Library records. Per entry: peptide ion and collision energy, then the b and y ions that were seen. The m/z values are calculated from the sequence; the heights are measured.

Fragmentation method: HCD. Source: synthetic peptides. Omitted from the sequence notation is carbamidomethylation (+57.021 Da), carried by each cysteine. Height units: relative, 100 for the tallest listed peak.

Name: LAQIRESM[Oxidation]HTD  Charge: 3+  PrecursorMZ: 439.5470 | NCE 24
134.045 / 2 <y_1>
185.128 / 14 <b_2>
235.092 / 5 <y_2>
313.187 / 2 <b_3>
372.151 / 3 <y_3>
446.185 / 3 <y_7++>
502.727 / 12 <y_8++>
541.774 / 1 <b_9++>
566.756 / 71 <y_9++>
602.275 / 100 <y_10++>

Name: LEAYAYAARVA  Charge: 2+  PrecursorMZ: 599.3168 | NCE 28
189.123 / 4 <y_2>
243.134 / 100 <b_2>
314.171 / 63 <b_3>
345.224 / 9 <y_3>
416.262 / 15 <y_4>
442.735 / 5 <y_8++>
477.234 / 11 <b_4>
487.299 / 47 <y_5>
505.259 / 12 <b_9++>
542.775 / 6 <y_10++>
548.271 / 8 <b_5>
650.362 / 90 <y_6>
721.399 / 98 <y_7>
884.462 / 60 <y_8>
955.500 / 96 <y_9>
1084.542 / 17 <y_10>

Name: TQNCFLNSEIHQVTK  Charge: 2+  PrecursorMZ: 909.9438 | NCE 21
147.113 / 3 <y_1>
230.114 / 24 <b_2>
248.160 / 21 <y_2>
344.156 / 9 <b_3>
347.229 / 15 <y_3>
475.287 / 19 <y_4>
504.187 / 13 <b_4>
612.346 / 33 <y_5>
651.255 / 9 <b_5>
725.430 / 13 <y_6>
738.369 / 9 <y_12++>
764.340 / 12 <b_6>
786.367 / 14 <b_13++>
795.391 / 100 <y_13++>
836.891 / 19 <b_14++>
854.473 / 15 <y_7>
859.420 / 10 <y_14++>
878.383 / 6 <b_7>
941.505 / 26 <y_8>
965.415 / 3 <b_8>
1055.548 / 44 <y_9>
1094.457 / 4 <b_9>
1168.632 / 31 <y_10>
1207.541 / 13 <b_10>
1315.700 / 22 <y_11>
1344.600 / 18 <b_11>
1472.659 / 11 <b_12>
1475.731 / 15 <y_12>
1571.727 / 19 <b_13>
1589.774 / 23 <y_13>
1672.775 / 4 <b_14>

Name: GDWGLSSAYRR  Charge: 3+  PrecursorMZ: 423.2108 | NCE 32
173.056 / 5 <b_2>
175.119 / 11 <y_1>
283.164 / 2 <y_4++>
326.680 / 3 <y_5++>
370.196 / 17 <y_6++>
426.738 / 16 <y_7++>
455.249 / 100 <y_8++>
548.288 / 33 <y_9++>
652.353 / 2 <y_5>
739.385 / 4 <y_6>

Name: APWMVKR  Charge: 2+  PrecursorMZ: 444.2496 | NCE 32
169.097 / 18 <b_2>
175.119 / 21 <y_1>
303.214 / 6 <y_2>
355.176 / 6 <b_3>
360.205 / 12 <y_5++>
402.282 / 22 <y_3>
408.731 / 77 <y_6++>
533.323 / 76 <y_4>
719.402 / 100 <y_5>
816.455 / 10 <y_6>

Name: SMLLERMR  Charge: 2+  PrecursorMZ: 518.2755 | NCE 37
175.119 / 71 <y_1>
219.080 / 100 <b_2>
296.155 / 3 <y_4++>
306.159 / 18 <y_2>
332.164 / 35 <b_3>
352.697 / 9 <y_5++>
409.239 / 26 <y_6++>
462.261 / 14 <y_3>
474.760 / 23 <y_7++>
591.303 / 12 <y_4>
704.387 / 19 <y_5>
730.392 / 24 <b_6>
817.471 / 18 <y_6>